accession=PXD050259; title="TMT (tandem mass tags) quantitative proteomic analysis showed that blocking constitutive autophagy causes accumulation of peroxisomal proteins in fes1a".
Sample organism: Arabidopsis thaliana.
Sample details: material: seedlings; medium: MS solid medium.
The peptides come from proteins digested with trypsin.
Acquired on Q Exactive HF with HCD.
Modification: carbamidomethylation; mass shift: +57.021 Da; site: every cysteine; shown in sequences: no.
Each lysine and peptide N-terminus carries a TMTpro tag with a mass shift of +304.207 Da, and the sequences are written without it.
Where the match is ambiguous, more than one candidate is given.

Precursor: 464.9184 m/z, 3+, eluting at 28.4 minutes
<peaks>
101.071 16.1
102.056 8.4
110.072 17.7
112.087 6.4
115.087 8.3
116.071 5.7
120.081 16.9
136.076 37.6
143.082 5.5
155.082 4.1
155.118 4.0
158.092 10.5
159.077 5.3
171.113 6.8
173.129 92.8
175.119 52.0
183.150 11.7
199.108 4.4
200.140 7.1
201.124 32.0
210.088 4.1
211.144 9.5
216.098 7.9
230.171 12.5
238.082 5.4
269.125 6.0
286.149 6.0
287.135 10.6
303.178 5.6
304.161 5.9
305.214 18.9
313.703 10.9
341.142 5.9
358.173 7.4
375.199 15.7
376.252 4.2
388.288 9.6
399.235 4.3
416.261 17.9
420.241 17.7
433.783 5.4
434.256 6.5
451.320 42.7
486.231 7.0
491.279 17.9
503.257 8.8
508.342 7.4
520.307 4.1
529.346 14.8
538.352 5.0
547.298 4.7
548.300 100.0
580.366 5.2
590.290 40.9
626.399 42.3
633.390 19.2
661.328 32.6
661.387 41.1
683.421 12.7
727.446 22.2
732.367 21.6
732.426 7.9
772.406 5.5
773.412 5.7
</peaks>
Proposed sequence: DAGLAASQAER
ID confidence: confident
Modifications: only the fixed ones
Calculated mass: 1391.7329 Da
Precursor error: +0.3 ppm
Matched intensity: 47%
Bond coverage: 10 of 10
Neutral mass: 1391.733 Da
Fragment annotation:
<peaks>
101.071 16.1 <imm. Q>
102.056 8.4 <imm. E>
110.072 17.7 <?>
112.087 6.4 <imm. R-NH3>
115.087 8.3 <?>
116.071 5.7 <?>
120.081 16.9 <?>
136.076 37.6 <?>
143.082 5.5 <?>
155.082 4.1 <?>
155.118 4.0 <?>
158.092 10.5 <y1-NH3>
159.077 5.3 <?>
171.113 6.8 <?>
173.129 92.8 <?>
175.119 52.0 <y1>
183.150 11.7 <?>
199.108 4.4 <?>
200.140 7.1 <?>
201.124 32.0 <?>
210.088 4.1 <?>
211.144 9.5 <?>
216.098 7.9 <?>
230.171 12.5 <?>
238.082 5.4 <?>
269.125 6.0 <?>
286.149 6.0 <y2-H2O>
287.135 10.6 <y2-NH3>
303.178 5.6 <?>
304.161 5.9 <y2>
305.214 18.9 <whole tag>
313.703 10.9 <?>
341.142 5.9 <?>
358.173 7.4 <y3-NH3>
375.199 15.7 <y3>
376.252 4.2 <?>
388.288 9.6 <?>
399.235 4.3 <?>
416.261 17.9 <?>
420.241 17.7 <b1>
433.783 5.4 <?>
434.256 6.5 <?>
451.320 42.7 <?>
486.231 7.0 <y4-NH3>
491.279 17.9 <b2>
503.257 8.8 <y4>
508.342 7.4 <?>
520.307 4.1 <a3>
529.346 14.8 <?>
538.352 5.0 <?>
547.298 4.7 <?>
548.300 100.0 <b3>
580.366 5.2 <?>
590.290 40.9 <y5>
626.399 42.3 <?>
633.390 19.2 <a4>
661.328 32.6 <y6>
661.387 41.1 <b4>
683.421 12.7 <?>
727.446 22.2 <?>
732.367 21.6 <y7>
732.426 7.9 <b5>
772.406 5.5 <?>
773.412 5.7 <?>
</peaks>